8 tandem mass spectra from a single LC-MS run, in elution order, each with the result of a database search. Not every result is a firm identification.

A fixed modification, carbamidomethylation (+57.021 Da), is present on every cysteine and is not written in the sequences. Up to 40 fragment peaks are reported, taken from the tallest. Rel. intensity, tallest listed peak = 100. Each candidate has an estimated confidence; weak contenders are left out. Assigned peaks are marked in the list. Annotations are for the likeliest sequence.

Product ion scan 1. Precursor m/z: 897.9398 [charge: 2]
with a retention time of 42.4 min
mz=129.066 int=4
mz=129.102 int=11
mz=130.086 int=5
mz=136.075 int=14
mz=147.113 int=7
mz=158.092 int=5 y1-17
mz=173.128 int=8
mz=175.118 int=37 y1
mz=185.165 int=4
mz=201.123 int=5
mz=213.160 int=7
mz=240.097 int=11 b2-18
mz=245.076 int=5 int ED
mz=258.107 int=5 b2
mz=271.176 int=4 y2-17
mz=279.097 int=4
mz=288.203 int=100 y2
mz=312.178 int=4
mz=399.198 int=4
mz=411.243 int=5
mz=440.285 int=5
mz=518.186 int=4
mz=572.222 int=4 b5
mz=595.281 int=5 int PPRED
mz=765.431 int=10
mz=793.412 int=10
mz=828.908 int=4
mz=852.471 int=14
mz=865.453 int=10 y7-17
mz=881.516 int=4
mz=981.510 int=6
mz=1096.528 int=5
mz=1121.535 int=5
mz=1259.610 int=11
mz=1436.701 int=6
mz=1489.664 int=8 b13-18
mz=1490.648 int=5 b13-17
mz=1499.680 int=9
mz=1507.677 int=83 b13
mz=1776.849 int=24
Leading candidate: EQEANLNNPPREDIR
How sure: 0.90
PTMs: none
Formula: C73H119N25O28
Theoretical neutral mass: 1793.8656 Da
Intensity explained: 58%
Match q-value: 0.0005
Precursor neutral mass: 1793.865 Da

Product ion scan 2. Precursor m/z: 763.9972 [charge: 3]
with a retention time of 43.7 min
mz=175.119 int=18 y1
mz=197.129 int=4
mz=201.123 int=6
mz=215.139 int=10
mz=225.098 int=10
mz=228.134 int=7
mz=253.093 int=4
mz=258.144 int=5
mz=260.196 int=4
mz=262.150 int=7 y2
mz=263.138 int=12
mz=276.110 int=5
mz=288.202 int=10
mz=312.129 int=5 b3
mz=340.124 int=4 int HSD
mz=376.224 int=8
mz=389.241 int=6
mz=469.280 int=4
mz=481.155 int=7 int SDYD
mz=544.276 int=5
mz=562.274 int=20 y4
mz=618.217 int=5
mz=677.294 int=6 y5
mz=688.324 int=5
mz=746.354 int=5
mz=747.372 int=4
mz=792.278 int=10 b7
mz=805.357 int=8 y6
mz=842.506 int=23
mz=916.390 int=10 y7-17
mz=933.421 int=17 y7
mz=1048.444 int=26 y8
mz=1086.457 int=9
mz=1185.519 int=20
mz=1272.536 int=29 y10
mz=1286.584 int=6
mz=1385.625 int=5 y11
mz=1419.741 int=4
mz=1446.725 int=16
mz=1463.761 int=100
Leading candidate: SSHSDYDIISHDQQDYHSR
How sure: 0.99
PTMs: none
Formula: C95H136N30O37
Theoretical neutral mass: 2288.9683 Da
Intensity explained: 37%
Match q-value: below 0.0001
Precursor neutral mass: 2288.970 Da

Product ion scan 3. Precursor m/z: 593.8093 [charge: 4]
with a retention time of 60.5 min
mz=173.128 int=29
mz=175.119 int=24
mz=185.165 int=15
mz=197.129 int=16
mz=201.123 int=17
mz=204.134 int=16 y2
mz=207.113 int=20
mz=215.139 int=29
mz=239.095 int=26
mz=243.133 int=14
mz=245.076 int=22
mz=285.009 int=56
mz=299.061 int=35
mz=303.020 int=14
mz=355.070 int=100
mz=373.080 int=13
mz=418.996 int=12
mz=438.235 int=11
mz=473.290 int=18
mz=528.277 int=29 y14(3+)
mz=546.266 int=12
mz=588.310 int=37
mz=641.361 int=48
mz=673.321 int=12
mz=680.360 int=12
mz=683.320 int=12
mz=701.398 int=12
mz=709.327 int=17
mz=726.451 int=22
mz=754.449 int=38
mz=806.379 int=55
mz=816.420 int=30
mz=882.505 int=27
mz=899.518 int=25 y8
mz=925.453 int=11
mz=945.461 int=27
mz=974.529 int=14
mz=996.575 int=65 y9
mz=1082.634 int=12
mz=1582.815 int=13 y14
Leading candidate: AKEM[Oxidation]VSKPSIECPPDKIELGK
How sure: 0.60
Next best: another sequence or form 0.40
Precursor neutral mass: 2371.208 Da
Another precursor seems to contribute: ELEDIDAVQR [z=2] - y1 175.119, b2 243.133, y5 588.310, y6 701.398, y7 816.420, y8 945.461

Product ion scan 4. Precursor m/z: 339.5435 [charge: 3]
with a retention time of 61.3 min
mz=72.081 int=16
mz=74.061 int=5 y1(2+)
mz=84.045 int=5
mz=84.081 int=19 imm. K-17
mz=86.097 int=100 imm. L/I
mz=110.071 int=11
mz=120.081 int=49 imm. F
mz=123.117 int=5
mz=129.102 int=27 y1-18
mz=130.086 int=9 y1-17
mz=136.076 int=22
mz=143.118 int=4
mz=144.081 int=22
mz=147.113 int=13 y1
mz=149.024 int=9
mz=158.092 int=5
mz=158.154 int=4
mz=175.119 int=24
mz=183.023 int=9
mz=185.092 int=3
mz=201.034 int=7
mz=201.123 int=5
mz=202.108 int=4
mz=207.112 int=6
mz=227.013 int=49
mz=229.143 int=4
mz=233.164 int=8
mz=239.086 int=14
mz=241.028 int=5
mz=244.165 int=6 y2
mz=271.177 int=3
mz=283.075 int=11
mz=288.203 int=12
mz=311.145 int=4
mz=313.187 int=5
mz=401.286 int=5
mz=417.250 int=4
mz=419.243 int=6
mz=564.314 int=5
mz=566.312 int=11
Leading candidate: LPSFSLKPK
How sure: 0.30
Next best: another sequence or form 0.70
Precursor neutral mass: 1015.609 Da

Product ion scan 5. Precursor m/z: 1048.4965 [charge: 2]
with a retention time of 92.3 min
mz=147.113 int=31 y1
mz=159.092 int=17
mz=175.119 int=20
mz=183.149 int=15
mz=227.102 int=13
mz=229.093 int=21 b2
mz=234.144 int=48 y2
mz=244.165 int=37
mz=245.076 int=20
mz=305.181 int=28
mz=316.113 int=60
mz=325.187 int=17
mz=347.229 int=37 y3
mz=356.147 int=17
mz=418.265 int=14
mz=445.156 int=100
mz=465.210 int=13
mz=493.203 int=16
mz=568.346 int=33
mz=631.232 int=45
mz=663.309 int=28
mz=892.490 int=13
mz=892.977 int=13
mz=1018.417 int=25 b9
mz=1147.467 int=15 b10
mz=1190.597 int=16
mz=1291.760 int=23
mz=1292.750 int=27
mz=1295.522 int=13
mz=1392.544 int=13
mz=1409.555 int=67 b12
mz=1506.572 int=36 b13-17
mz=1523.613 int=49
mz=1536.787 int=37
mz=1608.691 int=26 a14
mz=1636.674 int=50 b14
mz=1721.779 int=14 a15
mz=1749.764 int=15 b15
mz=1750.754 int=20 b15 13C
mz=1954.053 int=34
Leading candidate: NNTSSQRDDEFDNLILSK
How sure: 0.99
PTMs: none
Formula: C86H138N26O35
Theoretical neutral mass: 2094.9818 Da
Intensity explained: 36%
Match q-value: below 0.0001
Precursor neutral mass: 2094.978 Da

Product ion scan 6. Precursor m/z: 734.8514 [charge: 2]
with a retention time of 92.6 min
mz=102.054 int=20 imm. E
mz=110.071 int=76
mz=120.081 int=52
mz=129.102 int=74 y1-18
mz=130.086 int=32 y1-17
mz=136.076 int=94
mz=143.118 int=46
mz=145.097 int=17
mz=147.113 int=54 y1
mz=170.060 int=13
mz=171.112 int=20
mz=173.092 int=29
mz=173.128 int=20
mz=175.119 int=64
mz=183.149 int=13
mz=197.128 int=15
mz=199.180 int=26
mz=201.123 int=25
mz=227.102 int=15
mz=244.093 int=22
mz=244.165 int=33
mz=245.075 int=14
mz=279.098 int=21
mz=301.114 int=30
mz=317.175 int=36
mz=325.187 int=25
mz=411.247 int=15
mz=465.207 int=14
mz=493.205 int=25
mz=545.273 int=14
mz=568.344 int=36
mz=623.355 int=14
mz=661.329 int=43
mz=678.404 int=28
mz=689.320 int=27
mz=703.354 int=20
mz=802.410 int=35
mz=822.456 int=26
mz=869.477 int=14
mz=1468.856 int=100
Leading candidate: STLEIAAM[Oxidation]LCSEK
How sure: 0.55
Next best: another sequence or form 0.45
Precursor neutral mass: 1467.688 Da

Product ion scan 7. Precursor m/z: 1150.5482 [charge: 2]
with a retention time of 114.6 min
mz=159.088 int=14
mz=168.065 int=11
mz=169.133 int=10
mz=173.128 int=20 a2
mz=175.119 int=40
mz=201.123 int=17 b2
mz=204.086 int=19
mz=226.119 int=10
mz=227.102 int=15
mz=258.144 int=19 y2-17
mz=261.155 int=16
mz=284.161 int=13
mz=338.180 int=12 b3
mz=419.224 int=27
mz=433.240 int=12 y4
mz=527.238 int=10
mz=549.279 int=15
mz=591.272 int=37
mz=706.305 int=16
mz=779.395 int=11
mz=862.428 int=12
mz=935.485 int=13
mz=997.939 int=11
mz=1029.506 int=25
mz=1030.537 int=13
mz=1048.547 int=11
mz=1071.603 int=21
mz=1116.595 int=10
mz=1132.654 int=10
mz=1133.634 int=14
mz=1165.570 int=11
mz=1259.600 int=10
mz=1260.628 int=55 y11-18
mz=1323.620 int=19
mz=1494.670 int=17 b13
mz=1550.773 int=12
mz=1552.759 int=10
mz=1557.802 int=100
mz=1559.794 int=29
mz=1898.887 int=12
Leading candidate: SLHGCPELQLDEDLM[Oxidation]ISAQK
How sure: 0.60
Next best: another sequence or form 0.40
Precursor neutral mass: 2299.082 Da

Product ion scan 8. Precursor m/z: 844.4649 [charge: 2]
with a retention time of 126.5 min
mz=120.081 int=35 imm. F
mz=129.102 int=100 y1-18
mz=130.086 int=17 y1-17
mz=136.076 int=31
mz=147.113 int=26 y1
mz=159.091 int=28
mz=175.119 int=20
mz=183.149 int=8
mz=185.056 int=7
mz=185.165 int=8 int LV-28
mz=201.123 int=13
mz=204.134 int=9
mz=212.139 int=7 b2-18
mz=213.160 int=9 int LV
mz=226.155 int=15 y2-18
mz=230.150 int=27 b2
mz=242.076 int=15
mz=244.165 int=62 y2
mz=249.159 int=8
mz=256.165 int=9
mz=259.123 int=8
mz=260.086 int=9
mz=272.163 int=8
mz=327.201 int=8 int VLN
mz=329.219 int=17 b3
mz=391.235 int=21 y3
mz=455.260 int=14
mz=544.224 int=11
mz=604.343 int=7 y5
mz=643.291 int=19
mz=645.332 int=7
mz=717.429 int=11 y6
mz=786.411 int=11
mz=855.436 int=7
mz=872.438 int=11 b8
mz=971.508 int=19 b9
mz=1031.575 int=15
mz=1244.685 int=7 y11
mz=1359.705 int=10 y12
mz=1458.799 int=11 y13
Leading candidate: TKVDGEELVLNVFPK
How sure: 0.99
PTMs: none
Formula: C77H126N18O24
Theoretical neutral mass: 1686.9192 Da
Intensity explained: 63%
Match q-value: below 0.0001
Precursor neutral mass: 1686.915 Da

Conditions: Origin (species): Schistosoma mansoni. The protease here was trypsin.